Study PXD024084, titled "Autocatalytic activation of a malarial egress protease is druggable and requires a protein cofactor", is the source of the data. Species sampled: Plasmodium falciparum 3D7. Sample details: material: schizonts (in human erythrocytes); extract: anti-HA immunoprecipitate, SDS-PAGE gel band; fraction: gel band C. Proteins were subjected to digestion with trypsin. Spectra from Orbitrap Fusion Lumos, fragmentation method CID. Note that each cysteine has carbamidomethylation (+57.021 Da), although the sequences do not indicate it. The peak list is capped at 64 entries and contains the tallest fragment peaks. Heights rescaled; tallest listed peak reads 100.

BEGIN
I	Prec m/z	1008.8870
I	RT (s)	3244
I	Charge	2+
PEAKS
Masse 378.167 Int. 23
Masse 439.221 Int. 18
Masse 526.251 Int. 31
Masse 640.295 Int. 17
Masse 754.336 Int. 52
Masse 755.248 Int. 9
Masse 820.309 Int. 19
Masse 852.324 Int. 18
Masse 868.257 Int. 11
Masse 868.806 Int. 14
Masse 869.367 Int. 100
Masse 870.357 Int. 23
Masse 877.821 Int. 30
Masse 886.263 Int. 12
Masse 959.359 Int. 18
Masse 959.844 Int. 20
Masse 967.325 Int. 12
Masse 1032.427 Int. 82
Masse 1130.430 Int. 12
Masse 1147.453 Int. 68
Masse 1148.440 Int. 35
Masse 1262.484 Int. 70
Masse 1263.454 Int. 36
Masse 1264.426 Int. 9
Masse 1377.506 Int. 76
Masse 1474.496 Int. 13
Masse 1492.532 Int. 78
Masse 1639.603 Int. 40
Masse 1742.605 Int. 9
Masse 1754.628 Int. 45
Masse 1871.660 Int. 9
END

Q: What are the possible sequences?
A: VYDFDDDDYDNNSYEK - 99%

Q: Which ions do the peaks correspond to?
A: 869.37 is y(7), 1032.43 is y(8), 1492.53 is y(12), 1377.51 is y(11), 1262.48 is y(10), 1147.45 is y(9), 754.34 is y(6), 1754.63 is y(14), 1639.60 is y(13), 526.25 is y(4), 877.82 is y(14) 2+, 378.17 is b(3), 820.31 is y(13) 2+, 959.36 is y(15) 2+, 439.22 is y(3), 640.30 is y(5), 868.81 is y(14)-H2O 2+, 1474.50 is b(12)-NH3, 1130.43 is y(9)-NH3, 967.33 is b(8)-H2O

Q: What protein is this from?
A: Serine-repeat antigen protein 6 (SERA6, Q9TY96), residues 563 to 578.

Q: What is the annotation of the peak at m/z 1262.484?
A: m/z 1262.484: y(10), the last 10 residues (DDYDNNSYEK), charge 1+.